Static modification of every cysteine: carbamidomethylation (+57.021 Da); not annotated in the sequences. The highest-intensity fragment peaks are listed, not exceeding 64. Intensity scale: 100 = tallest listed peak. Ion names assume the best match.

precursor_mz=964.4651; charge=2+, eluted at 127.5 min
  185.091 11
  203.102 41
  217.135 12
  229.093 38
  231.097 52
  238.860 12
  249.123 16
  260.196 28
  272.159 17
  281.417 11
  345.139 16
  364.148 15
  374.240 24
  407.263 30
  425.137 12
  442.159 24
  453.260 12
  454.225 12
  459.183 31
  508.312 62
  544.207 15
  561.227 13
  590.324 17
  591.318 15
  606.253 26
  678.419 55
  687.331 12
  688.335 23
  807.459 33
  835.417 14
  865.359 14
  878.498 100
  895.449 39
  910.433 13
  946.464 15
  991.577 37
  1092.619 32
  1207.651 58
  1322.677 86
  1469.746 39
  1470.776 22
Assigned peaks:
ion	m/z
a2	203.102
internal-NN	229.093
b2	231.097
internal-TF	249.123
y2	260.196
internal-GIT	272.159
b3	345.139
y3	407.263
b4-NH3	442.159
b4	459.183
y4	508.312
b5	606.253
y6	678.419
y7	807.459
y8	878.498
y9	991.577
y10	1092.619
y11	1207.651
y12	1322.677
y13	1469.746
Putative peptide: TENNFDDTIAEGITFIK 99%
Modifications: none | Molecular formula: C85H130N20O31 | Error: -2.8 ppm | Matched intensity: 71% | Cleavages seen: 13 of 16 | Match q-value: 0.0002 | Organism: Homo sapiens

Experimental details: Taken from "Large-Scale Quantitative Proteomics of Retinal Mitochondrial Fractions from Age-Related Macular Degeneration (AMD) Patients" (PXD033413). Organism of origin: Homo sapiens. Sample details: material: retinal pigment epithelium, organelle-enriched fraction; clinical group: early AMD (Minnesota Grading System stage 2). Enzyme used for proteolysis: trypsin. Which instrument? Orbitrap Fusion Lumos.